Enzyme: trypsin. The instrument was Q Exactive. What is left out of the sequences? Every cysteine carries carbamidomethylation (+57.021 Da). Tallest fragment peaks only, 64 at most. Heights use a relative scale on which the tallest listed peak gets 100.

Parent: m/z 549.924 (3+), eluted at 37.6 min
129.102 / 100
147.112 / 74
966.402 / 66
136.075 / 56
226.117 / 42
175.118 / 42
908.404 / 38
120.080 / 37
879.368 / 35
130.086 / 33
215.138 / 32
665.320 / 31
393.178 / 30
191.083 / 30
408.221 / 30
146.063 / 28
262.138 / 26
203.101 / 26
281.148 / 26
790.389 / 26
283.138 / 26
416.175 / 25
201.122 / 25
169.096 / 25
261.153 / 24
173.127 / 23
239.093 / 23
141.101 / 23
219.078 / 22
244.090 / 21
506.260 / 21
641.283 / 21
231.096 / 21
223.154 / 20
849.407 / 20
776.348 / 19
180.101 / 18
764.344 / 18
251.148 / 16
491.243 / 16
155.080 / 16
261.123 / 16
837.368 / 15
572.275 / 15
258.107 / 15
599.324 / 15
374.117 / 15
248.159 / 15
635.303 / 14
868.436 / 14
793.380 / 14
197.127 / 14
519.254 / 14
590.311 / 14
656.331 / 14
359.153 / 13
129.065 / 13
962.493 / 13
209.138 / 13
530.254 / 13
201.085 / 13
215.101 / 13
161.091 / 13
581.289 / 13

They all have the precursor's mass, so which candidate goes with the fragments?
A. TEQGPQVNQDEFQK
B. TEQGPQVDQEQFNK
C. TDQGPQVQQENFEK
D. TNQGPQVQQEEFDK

B; TEQGPQVDQEQFNK. Match counts for b and y ions: 6 for A, 10 for B, 1 for C and 2 for D.

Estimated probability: 0.99
Assignments:
120.080,imm(F)
129.102,y1-H2O
130.086,y1-NH3
147.112,y1
203.101,a2
231.096,b2
261.153,y2
283.138,internal QGP
359.153,b3
408.221,y3
416.175,b4
519.254,y4-NH3
641.283,b6
665.320,y5
776.348,y6-NH3
793.380,y6
837.368,b8-H2O
908.404,y7
966.402,b9-NH3